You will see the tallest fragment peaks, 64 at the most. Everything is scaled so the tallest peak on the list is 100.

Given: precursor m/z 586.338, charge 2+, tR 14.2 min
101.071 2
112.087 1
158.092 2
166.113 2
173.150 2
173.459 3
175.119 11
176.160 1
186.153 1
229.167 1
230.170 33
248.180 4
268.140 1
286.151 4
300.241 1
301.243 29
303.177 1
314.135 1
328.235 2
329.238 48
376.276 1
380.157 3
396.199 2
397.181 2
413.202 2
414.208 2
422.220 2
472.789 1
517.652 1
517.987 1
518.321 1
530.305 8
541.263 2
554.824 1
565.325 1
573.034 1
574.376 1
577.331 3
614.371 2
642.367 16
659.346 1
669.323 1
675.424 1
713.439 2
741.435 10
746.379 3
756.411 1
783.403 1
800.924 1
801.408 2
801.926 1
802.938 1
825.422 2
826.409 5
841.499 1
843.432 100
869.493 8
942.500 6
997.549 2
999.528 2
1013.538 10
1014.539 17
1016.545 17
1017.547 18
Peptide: (+229.16)-VPSEVQQR (secure)
Monoisotopic mass: 1170.6560 Da | Matched intensity: 72% | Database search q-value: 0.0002 | Source protein: Doublecortin domain-containing protein 2C (DCDC2C, A8MYV0) | Location: 222-229 | Protein's organism: Homo sapiens
Peak annotations: 843.432 -> y7; 329.238 -> b1; 230.170 -> intact tag; 301.243 -> a1; 642.367 -> b4; 175.119 -> y1; 741.435 -> b5; 530.305 -> y4; 869.493 -> b6; 826.409 -> y7-NH3; 286.151 -> y2-NH3; 746.379 -> y6; 577.331 -> prec-H2O++; 997.549 -> b7; 158.092 -> y1-NH3; 825.422 -> y7-H2O; 414.208 -> y3-NH3; 541.263 -> internal PSEVQ; 614.371 -> a4; 713.439 -> a5; 422.220 -> y7++; 413.202 -> internal PSEV; 101.071 -> immonium Q; 314.135 -> internal PSE; 303.177 -> y2; 659.346 -> y5; 112.087 -> immonium R-NH3; 841.499 -> a6; 669.323 -> internal PSEVQQ

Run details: Species: Homo sapiens. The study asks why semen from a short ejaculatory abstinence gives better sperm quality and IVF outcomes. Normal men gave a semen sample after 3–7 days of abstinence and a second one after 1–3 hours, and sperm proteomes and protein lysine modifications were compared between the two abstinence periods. Conditions of this sample: material: sperm from semen; clinical group: normal. enzyme=trypsin. Instrument: Orbitrap Fusion; fragmentation: HCD.